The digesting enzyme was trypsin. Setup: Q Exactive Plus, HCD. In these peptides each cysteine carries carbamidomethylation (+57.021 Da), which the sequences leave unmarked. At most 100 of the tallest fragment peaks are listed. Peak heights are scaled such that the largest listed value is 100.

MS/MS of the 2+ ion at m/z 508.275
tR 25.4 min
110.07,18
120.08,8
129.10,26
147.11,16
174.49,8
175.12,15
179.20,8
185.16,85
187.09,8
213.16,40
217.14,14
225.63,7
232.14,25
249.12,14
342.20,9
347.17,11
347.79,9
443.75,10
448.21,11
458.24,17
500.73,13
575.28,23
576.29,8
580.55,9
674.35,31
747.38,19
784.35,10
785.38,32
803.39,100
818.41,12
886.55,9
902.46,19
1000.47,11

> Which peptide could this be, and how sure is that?
1. IVEVDIDGR	99%

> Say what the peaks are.
175.12 y1+ +R, 232.14 y2+ +G, 347.17 y3+ +D, 575.28 y5+ +DI, 674.35 y6+ +V, 803.39 y7+ +E, 902.46 y8+ +V, 213.16 b2+ +IV, 342.20 b3+ +E, 785.38 y7-H2O+, 185.16 a2+

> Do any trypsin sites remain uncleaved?
Missed cleavages: none.

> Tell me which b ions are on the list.
b2 and b3.